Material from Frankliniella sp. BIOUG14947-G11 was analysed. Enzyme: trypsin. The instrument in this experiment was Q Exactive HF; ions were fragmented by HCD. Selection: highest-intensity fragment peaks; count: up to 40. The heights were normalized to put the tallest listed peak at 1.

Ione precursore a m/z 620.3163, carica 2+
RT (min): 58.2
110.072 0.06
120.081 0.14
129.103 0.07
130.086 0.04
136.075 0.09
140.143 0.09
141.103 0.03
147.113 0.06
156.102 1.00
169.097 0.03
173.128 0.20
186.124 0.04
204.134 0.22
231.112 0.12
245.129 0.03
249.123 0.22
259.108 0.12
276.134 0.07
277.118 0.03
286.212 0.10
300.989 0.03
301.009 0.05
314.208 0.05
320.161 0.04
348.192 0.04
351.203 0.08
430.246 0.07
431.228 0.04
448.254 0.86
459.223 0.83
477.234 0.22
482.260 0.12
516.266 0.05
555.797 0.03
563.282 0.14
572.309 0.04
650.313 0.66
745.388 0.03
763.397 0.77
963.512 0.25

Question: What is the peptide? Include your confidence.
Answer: EFK(+72.02)LSDPFGK, good

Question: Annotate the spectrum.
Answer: y1 = 147.113, y2 = 204.134, y3 = 351.203, y4 = 448.254, y5 = 563.282, y6 = 650.313, y7 = 763.397, y8 = 963.512, y8++ = 482.260, y9++ = 555.797, b2 = 277.118, b3 = 477.234, y1-H2O = 129.103, y1-NH3 = 130.086, y2-H2O = 186.124, y4-H2O = 430.246, y4-NH3 = 431.228, y7-H2O = 745.388, b2-H2O = 259.108, b3-H2O = 459.223, b4-H2O = 572.309, a2 = 249.123, internal PF = 245.129, internal K(+72.02)L-CO = 286.212, internal K(+72.02)L = 314.208, internal FK(+72.02) = 348.192, internal K(+72.02)LSD = 516.266, F immonium = 120.081

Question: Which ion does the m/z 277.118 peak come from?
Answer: Ion: b2. m/z: 277.118. Corresponds to the first 2 residues (EF), charge 1+.

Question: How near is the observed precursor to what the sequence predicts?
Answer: The mass error is -0.2 ppm, as the calculated m/z is 620.3164.

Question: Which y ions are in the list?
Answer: y1, y2, y3, y4, y5, y6, y7, y8 and y9.